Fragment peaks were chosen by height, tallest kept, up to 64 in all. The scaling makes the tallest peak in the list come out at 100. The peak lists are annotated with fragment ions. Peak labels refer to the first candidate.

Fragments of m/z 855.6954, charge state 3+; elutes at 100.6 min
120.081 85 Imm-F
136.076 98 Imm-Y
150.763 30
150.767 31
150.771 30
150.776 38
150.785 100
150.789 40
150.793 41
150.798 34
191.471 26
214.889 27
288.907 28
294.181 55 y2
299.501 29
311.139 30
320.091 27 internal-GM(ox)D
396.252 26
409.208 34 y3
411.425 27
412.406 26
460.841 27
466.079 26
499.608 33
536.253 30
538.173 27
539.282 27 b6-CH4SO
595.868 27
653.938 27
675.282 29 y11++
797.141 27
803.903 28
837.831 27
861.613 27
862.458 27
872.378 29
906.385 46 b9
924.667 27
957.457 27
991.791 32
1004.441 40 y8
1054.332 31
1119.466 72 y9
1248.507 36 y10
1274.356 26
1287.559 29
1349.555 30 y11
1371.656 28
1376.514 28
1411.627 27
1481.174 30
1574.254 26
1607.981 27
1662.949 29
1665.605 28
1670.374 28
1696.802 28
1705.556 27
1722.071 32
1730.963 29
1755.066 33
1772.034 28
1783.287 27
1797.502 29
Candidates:
- IGM(ox)DVASSEFYTEDGM(ox)YDLDFK: high, 90%
Modified residues: oxidation on M3 and oxidation on M16; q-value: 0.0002; Order taken from the database: I1-E9, F10-Y11, G15-L19, F21-K22

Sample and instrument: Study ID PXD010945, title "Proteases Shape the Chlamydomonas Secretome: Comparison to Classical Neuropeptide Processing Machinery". The material is from Chlamydomonas reinhardtii. Sample details: material: soluble secretome of mating gametes; extract: SDS-PAGE gel slice, tryptic digest. The protease used was trypsin. The spectra were recorded on Orbitrap Fusion.